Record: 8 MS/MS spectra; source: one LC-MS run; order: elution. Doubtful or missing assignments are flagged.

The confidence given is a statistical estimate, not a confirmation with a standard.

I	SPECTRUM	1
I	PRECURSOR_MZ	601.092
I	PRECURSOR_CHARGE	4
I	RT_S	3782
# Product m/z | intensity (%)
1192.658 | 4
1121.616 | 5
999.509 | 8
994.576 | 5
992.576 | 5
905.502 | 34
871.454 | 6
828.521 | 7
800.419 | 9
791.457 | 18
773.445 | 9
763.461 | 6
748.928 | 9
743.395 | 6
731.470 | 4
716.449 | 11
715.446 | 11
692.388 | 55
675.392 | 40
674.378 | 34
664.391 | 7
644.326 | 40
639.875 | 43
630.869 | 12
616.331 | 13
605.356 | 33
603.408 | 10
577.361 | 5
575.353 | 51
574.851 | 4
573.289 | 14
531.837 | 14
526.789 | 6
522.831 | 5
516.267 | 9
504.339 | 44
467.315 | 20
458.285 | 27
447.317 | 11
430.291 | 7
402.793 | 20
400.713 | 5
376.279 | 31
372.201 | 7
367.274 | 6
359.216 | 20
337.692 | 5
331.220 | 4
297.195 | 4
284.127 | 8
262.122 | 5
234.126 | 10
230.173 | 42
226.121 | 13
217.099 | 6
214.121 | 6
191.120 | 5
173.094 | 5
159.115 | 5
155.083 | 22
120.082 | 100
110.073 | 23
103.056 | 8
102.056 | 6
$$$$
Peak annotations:
376.279: y1 +K[TMT6plex]
367.274: y2(2+) +K[TMT6plex]
402.793: y3(2+) +A
467.315: y4(2+) +E
531.837: y5(2+) +E
575.353: y6(2+) +S
639.875: y7(2+) +E
675.392: y8(2+) +A
748.928: y9(2+) +F
359.216: b1 +[TMT6plex]-E
458.285: b2 +V
605.356: b3 +F
692.388: b4 +S
791.457: b5 +V
905.502: b6 +N
522.831: y5-18(2+)
630.869: y7-18(2+)
674.378: b4-18
773.445: b5-18
331.220: a1
430.291: a2
577.361: a3
664.391: a4
763.461: a5
214.121: internal VN
234.126: internal NF-28
262.122: internal NF
102.056: Imm-E
120.082: Imm-F
230.173: tag ion
First choice: [TMT6plex]-EVFSVNFAESEEAK[TMT6plex]K[TMT6plex] (confident)
Molecular formula: C100[13C]12H176N21[15N]3O33 | Cleavages seen: 14 of 14 | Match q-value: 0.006 | Neutral mass: 2400.339 Da

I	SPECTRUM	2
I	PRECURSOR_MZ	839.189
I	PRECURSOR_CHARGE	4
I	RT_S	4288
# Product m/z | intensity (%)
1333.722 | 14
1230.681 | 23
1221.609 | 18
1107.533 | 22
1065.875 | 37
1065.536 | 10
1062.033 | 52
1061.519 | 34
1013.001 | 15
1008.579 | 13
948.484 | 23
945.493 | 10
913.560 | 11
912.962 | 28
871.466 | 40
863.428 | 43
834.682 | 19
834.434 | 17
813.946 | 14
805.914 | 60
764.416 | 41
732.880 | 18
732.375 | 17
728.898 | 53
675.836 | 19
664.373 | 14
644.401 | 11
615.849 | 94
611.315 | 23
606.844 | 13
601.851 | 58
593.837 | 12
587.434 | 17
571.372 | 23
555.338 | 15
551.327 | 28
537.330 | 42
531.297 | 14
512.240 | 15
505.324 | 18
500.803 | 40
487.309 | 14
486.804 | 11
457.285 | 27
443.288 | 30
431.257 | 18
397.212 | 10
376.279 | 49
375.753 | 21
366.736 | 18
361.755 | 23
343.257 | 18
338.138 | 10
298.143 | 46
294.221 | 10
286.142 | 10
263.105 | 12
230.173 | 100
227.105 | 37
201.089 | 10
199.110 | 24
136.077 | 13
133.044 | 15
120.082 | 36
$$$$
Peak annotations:
376.279: y1 +K[TMT6plex]
505.324: y2 +E
366.736: y4(2+) +AR
431.257: y5(2+) +E
531.297: y7(2+) +AE
611.315: y8(2+) +C[Carbamidomethyl]
675.836: y9(2+) +E
732.375: y10(2+) +L
805.914: y11(2+) +F
863.428: y12(2+) +D
912.962: y13(2+) +V
948.484: y14(2+) +A
1013.001: y15(2+) +E
1061.519: y16(2+) +P
587.434: b1 +[TMT6plex]-K[TMT6plex]
294.221: b1(2+)
375.753: b2(2+) +Y
913.560: b3 +Y
457.285: b3(2+)
500.803: b4(2+) +S
551.327: b5(2+) +T
1230.681: b6 +E
615.849: b6(2+)
664.373: b7(2+) +P
728.898: b8(2+) +E
764.416: b9(2+) +A
813.946: b10(2+) +V
871.466: b11(2+) +D
487.309: y2-18
644.401: y3-17
606.844: b6-18(2+)
834.434: prec-17(4+)
199.110: internal EP-28
201.089: internal EA
227.105: internal EP
263.105: internal DF
286.142: internal AVD
298.143: internal PEA
397.212: internal PEAV
512.240: internal PEAVD
120.082: Imm-F
133.044: Imm-C(cam)
136.077: Imm-Y
230.173: tag ion
732.880: y10(2+)+i
834.682: prec-17(4+)+i
First choice: [TMT6plex]-K[TMT6plex]YYSTEPEAVDFLEC[Carbamidomethyl]AEEAREK[TMT6plex] with an M+2 precursor (confident)
Molecular formula: C140[13C]12H234N31[15N]3O48S | Cleavages seen: 19 of 21 | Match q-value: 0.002 | Protein: Plasminogen activator inhibitor 2, macrophage (Serpinb2, P12388) | Neutral mass: 3352.727 Da (M+2 peak)

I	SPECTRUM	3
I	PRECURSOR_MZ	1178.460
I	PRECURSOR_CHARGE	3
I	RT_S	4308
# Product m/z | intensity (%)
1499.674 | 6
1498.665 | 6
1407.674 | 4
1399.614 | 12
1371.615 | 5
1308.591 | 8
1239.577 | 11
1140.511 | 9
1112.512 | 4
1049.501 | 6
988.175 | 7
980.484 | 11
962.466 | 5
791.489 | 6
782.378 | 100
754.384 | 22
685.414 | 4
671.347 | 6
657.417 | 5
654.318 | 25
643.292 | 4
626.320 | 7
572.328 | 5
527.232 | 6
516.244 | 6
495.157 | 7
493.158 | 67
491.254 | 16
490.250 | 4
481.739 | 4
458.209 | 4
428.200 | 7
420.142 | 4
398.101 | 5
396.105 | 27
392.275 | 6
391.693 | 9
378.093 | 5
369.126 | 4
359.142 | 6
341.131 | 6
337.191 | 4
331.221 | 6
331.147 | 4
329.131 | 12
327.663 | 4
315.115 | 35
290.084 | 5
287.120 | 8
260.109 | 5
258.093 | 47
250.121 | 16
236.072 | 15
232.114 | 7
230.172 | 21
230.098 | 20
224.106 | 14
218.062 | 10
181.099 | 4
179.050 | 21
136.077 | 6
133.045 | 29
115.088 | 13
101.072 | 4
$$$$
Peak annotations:
179.050: y1 +C[Carbamidomethyl]
236.072: y2 +G
396.105: y3 +C[Carbamidomethyl]
493.158: y4 +P
331.221: b1 +[TMT6plex]-T
491.254: b2 +C[Carbamidomethyl]
654.318: b3 +Y
782.378: b4 +Q
980.484: b6 +PT
1140.511: b7 +C[Carbamidomethyl]
1239.577: b8 +V
1399.614: b9 +C[Carbamidomethyl]
218.062: y2-18
378.093: y3-18
962.466: b6-18
626.320: a3
754.384: a4
1112.512: a7
1371.615: a9
230.098: internal PC[Carbamidomethyl]-28
232.114: internal C[Carbamidomethyl]V-28
258.093: internal PC[Carbamidomethyl]
260.109: internal C[Carbamidomethyl]V
290.084: internal C[Carbamidomethyl]E
315.115: internal PGC[Carbamidomethyl]
331.147: internal GC[Carbamidomethyl]L
341.131: internal PTC[Carbamidomethyl]-18
359.142: internal PTC[Carbamidomethyl]
420.142: internal C[Carbamidomethyl]VC[Carbamidomethyl]
428.200: internal PGC[Carbamidomethyl]L
458.209: internal PTC[Carbamidomethyl]V
643.292: internal PGC[Carbamidomethyl]LSQ
101.072: Imm-Q
133.045: Imm-C(cam)
136.077: Imm-Y
230.172: tag ion
First choice: [TMT6plex]-TC[Carbamidomethyl]YQPTC[Carbamidomethyl]VC[Carbamidomethyl]VPGC[Carbamidomethyl]LSQGC[Carbamidomethyl]GSSC[Carbamidomethyl]C[Carbamidomethyl]EPC[Carbamidomethyl]GC[Carbamidomethyl] with an M+3 precursor (possible); else [TMT6plex]-TC[Carbamidomethyl]YQPTC[Carbamidomethyl]VC[Carbamidomethyl]VPGC[Carbamidomethyl]LSQ[Deamidated]GC[Carbamidomethyl]GSSC[Carbamidomethyl]C[Carbamidomethyl]EPC[Carbamidomethyl]GC[Carbamidomethyl] with an M+2 precursor (unlikely)
Neutral mass: 3532.358 Da (M+3 peak)

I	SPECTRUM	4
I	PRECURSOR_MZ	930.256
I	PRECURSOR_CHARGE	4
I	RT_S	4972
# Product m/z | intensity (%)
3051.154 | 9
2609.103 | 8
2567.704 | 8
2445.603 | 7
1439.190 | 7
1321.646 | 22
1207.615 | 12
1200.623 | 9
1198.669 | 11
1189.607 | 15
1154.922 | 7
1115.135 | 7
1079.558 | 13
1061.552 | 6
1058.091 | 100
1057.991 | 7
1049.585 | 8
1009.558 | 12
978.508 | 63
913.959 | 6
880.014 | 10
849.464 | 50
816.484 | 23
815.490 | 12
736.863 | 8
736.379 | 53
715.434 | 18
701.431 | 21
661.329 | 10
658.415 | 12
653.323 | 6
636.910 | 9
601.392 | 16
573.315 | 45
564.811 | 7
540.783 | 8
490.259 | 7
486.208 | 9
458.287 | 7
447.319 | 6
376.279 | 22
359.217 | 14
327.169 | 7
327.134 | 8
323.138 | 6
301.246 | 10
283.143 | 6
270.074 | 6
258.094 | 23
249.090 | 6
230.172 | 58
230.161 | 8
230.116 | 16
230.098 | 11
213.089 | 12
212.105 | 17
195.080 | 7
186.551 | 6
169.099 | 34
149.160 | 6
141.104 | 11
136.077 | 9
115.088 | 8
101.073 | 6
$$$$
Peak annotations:
376.279: y1 +K[TMT6plex]
447.319: y2 +A
601.392: y4 +PG
658.415: y5 +G
715.434: y6 +G
816.484: y7 +T
636.910: y9(2+) +K[TMT6plex]V
701.431: y10(2+) +E
815.490: y12(2+) +LD
880.014: y13(2+) +E
1009.558: y15(2+) +C[Carbamidomethyl]V
1058.091: y16(2+) +P
1198.669: y19(2+) +PAL
359.217: b1 +[TMT6plex]-E
458.287: b2 +V
573.315: b3 +D
736.379: b4 +Y
849.464: b5 +L
978.508: b6 +E
1079.558: b7 +T
1207.615: b8 +Q
1321.646: b9 +N
1049.585: y16-17(2+)
1061.552: b7-18
1189.607: b8-18
141.104: internal PA-28
169.099: internal PA
212.105: internal NP
230.098: internal PC[Carbamidomethyl]-28
230.116: internal TQ
258.094: internal PC[Carbamidomethyl]
283.143: internal NPA
486.208: internal PC[Carbamidomethyl]VE
101.073: Imm-Q
136.077: Imm-Y
230.172: tag ion
First choice: [TMT6plex]-EVDYLETQNPALPC[Carbamidomethyl]VELDEK[TMT6plex]VTGGPGAK[TMT6plex] with an M+1 precursor (confident)
Molecular formula: C155[13C]12H269N36[15N]3O53S | Cleavages seen: 21 of 27 | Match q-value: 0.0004 | Protein: Olfactomedin-like protein 3 (Olfml3, Q8BK62) | Neutral mass: 3716.995 Da (M+1 peak)

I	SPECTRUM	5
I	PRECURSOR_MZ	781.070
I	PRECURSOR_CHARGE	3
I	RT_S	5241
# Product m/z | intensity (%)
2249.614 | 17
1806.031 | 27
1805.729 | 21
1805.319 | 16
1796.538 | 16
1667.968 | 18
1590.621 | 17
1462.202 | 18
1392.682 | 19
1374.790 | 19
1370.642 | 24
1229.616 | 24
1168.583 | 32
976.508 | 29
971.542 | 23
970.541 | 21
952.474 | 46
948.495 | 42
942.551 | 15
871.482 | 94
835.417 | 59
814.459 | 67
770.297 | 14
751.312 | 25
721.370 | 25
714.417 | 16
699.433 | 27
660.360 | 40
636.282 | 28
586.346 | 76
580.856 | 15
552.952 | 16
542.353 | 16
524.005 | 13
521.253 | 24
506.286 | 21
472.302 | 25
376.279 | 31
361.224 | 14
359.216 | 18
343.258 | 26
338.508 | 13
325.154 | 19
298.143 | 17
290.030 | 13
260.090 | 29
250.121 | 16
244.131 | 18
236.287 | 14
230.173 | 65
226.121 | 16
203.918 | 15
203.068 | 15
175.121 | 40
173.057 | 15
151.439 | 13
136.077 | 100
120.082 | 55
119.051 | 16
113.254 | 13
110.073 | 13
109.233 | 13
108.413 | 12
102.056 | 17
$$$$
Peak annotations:
175.121: y1 +R
361.224: y3 +SV
521.253: y4 +C[Carbamidomethyl]
721.370: y6 +SL
835.417: y7 +N
948.495: y8 +L
1168.583: y10 +GY
1370.642: y12 +SD
343.258: b1 +[TMT6plex]-L
472.302: b2 +E
586.346: b3 +N
699.433: b4 +I
814.459: b5 +N[Deamidated]
871.482: b6 +G
970.541: b7 +V
1229.616: b10 +SDG
1392.682: b11 +Y
942.551: a7
173.057: internal N[Deamidated]G
203.068: internal SD
226.121: internal GVS-18
244.131: internal GVS
260.090: internal SDG
102.056: Imm-E
136.077: Imm-Y
230.173: tag ion
971.542: b7+i
First choice: [TMT6plex]-LENIN[Deamidated]GVSDGYLNSLC[Carbamidomethyl]SVR with an M+1 precursor (probable)
Molecular formula: C96[13C]4H163N26[15N]O35S | Cleavages seen: 15 of 18 | Protein: Desmoplakin (Dsp, E9Q557) | Neutral mass: 2340.188 Da (M+1 peak)

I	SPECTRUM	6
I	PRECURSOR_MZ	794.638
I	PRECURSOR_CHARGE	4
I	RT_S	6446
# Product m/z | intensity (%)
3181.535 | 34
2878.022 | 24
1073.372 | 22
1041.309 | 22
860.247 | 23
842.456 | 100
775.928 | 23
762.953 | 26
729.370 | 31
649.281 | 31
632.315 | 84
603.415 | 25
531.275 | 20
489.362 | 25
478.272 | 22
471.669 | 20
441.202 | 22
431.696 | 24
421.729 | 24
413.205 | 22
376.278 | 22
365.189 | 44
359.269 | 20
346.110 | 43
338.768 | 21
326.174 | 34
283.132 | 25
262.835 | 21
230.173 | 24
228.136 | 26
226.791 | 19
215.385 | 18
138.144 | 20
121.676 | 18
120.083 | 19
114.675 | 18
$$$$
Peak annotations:
649.281: y6
632.315: b4
729.370: b5 +P
842.456: b6 +L
413.205: internal SPLD
First choice: [TMT6plex]-ASEDPLLNLVSPLDC[Carbamidomethyl]EVDAQEGDNMGR with an M+2 precursor (possible)
Neutral mass: 3174.523 Da (M+2 peak)

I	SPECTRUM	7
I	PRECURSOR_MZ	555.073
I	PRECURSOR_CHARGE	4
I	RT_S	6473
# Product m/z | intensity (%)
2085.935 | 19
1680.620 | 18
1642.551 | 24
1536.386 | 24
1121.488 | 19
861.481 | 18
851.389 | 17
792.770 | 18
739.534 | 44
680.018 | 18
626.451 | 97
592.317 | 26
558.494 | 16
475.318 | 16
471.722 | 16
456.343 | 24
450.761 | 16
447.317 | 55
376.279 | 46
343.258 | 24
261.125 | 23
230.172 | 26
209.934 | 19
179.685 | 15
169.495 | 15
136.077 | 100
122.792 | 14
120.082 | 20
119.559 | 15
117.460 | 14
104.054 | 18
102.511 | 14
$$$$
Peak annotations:
376.279: y1 +K[TMT6plex]
447.317: y2 +A
592.317: y8(2+)
343.258: b1 +[TMT6plex]-L
456.343: b2 +I
626.451: b4 +VA
739.534: b5 +L
261.125: internal YP
104.054: Imm-M
136.077: Imm-Y
230.172: tag ion
First choice: [TMT6plex]-LIVALMYPPYSYEAK[TMT6plex] with an M+1 precursor (confident)
Molecular formula: C101[13C]8H168N18[15N]2O26S | Cleavages seen: 7 of 14 | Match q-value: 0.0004 | Protein: Annexin A8 (Anxa8, O35640) | Neutral mass: 2216.263 Da (M+1 peak)

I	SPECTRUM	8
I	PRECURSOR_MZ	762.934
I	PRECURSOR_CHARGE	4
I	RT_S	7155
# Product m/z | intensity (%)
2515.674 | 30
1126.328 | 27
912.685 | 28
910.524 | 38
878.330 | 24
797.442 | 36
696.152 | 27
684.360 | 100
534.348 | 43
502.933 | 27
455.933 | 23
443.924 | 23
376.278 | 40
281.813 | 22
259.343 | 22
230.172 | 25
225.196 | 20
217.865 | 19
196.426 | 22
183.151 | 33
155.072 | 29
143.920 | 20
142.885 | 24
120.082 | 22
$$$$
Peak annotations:
376.278: y1 +K[TMT6plex]
534.348: y3 +GT
684.360: b5
797.442: b6 +I
910.524: b7 +L
120.082: Imm-F
230.172: tag ion
First choice: [TMT6plex]-DPAGNILFSPIC[Carbamidomethyl]LSTSLSLAQVGTK[TMT6plex] with an M+1 precursor (possible)
Neutral mass: 3047.707 Da (M+1 peak)

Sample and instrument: Topical application of a cactus (Notocactus ottonis) cell extract, minoxidil (positive control) or vehicle was tested for hair growth in mice. Back skin was sampled at 1, 2 and 3 weeks for TMT-based proteomics. Conditions of this sample: organism: Mus musculus; material: skin; treatment: vehicle (propylene glycol, ethanol, water); time: 1 week; fraction: 4. Proteins were digested with trypsin. Note that the data were acquired on Q Exactive with HCD fragmentation.